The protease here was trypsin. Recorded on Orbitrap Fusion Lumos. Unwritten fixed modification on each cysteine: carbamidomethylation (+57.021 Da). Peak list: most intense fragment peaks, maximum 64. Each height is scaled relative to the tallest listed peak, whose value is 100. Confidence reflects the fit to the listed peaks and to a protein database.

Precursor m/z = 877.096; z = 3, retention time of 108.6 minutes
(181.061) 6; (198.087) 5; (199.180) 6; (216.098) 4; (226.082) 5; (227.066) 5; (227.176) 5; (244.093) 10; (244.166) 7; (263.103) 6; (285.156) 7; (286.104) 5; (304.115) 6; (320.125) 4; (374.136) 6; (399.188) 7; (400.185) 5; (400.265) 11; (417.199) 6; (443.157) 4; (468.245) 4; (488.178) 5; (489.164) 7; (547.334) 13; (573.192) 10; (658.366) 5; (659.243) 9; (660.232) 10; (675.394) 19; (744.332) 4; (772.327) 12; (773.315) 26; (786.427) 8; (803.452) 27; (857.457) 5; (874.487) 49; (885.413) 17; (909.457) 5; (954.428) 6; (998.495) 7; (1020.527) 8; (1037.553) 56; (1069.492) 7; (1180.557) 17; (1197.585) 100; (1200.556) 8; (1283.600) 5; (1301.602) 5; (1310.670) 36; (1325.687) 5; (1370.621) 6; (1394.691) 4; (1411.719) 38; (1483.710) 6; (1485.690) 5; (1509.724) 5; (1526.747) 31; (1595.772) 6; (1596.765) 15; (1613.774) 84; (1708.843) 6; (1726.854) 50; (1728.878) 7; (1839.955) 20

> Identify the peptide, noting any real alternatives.
1. QDFDGNLLLSDTLCYAQQFRPK, probability 99%

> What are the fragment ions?
199.180 internal LL-CO, 216.098 a2, 226.082 b2-H2O, 227.066 b2-NH3, 227.176 internal LL, 244.093 b2, 244.166 y2, 263.103 internal DF, 285.156 internal GNL, 286.104 internal SDT-H2O, 304.115 internal SDT, 320.125 internal FDG, 374.136 b3-NH3, 400.185 internal DGNL, 400.265 y3, 417.199 internal LSDT, 488.178 b4-H2O, 489.164 b4-NH3, 547.334 y4, 658.366 y5-NH3, 659.243 b6-H2O, 660.232 b6-NH3, 675.394 y5, 772.327 b7-H2O, 773.315 b7-NH3, 786.427 y6-NH3, 803.452 y6, 857.457 y7-NH3, 874.487 y7, 885.413 b8-H2O, 998.495 b9-H2O, 1020.527 y8-NH3, 1037.553 y8, 1180.557 y9-NH3, 1197.585 y9, 1200.556 b11-H2O, 1301.602 b12-H2O, 1310.670 y10, 1394.691 y11-NH3, 1411.719 y11, 1509.724 y12-NH3, 1526.747 y12, 1595.772 y13-H2O, 1596.765 y13-NH3, 1613.774 y13, 1708.843 y14-H2O, 1726.854 y14, 1839.955 y15

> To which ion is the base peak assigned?
m/z 1197.585 is labelled y9, which refers to the last 9 residues (CYAQQFRPK), charge 1+.

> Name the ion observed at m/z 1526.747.
That peak, m/z 1526.747, is y12: the last 12 residues (DTLCYAQQFRPK), charge 1+.

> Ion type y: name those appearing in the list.
y2, y3, y4, y5, y6, y7, y8, y9, y10, y11, y12, y13, y14 and y15.

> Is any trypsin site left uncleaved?
No missed sites.